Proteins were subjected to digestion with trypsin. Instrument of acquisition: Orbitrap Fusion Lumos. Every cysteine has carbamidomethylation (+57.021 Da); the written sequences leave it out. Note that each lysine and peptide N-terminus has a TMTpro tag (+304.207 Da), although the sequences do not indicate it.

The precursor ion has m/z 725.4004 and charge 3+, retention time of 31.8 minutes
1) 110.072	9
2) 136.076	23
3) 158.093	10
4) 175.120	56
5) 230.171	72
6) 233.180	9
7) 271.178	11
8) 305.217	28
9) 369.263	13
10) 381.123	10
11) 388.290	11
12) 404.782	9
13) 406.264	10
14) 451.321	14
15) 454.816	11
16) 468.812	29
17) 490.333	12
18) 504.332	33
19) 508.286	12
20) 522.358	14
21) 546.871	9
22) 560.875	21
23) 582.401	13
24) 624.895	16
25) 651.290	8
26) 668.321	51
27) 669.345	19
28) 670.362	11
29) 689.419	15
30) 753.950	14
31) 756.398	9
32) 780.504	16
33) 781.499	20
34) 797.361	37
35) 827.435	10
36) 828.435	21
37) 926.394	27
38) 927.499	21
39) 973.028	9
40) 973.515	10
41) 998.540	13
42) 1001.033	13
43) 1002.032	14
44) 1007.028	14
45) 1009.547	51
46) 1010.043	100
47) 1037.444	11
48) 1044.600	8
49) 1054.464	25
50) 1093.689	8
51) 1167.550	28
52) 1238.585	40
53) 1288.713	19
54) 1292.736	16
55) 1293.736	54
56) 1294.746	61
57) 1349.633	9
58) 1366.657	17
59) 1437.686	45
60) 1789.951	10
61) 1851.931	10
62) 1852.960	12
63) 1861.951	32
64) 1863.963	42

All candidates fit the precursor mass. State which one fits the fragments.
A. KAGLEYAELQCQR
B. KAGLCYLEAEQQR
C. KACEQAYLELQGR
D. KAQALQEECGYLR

Select D (KAQALQEECGYLR). The number of matched b and y ions is 5 for A, 5 for B, 5 for C and 18 for D.

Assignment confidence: good, 90%
Matched peaks:
175.120: y1+
668.321: y5+
1437.686: y12+
1238.585: y10+
797.361: y6+
504.332: b4++
468.812: b3++
305.217: intact tag
1167.550: y9+
926.394: y7+
1054.464: y8+
136.076: Imm-Y
560.875: b5++
1366.657: y11+
624.895: b6++
689.419: b7++
753.950: b8++
369.263: b1++
508.286: y4+
1037.444: y8-NH3+
271.178: y2-NH3+
381.123: int CGY
158.093: y1-NH3+
404.782: b2++
1349.633: y11-NH3+
651.290: y5-NH3+